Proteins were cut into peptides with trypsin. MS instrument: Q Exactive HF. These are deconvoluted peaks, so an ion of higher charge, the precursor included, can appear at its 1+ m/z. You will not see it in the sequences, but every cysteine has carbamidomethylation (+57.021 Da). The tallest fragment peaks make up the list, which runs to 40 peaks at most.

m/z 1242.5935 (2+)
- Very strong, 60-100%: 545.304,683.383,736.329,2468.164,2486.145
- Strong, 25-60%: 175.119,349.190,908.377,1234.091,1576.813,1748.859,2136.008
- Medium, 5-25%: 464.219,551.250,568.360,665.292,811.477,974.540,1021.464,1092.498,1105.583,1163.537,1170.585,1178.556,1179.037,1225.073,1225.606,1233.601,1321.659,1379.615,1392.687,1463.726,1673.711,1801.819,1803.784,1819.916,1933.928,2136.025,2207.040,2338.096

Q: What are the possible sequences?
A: RVQLADKYMSEAALGDANSDAMK (confidence 0.99)

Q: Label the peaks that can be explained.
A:
349.190 → y3
464.219 → y4
551.250 → y5
568.360 → b5
665.292 → y6
683.383 → b6
736.329 → y7
811.477 → b7
908.377 → y9
974.540 → b8
1021.464 → y10
1092.498 → y11
1105.583 → b9
1163.537 → y12
1233.601 → precursor-H2O 2+
1234.091 → precursor-NH3 2+
1321.659 → b11
1379.615 → y14
1392.687 → b12
1463.726 → b13
1576.813 → b14
1673.711 → y16
1748.859 → b16
1801.819 → y17
1819.916 → b17
1933.928 → b18
2136.008 → b20
2207.040 → b21
2338.096 → b22

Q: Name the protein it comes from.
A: Ribulose bisphosphate carboxylase/oxygenase activase, chloroplastic (LOC100836073, I1IJ15), residues 400 to 422.

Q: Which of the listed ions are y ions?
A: y3, y4, y5, y6, y7, y9, y10, y11, y12, y14, y16 and y17.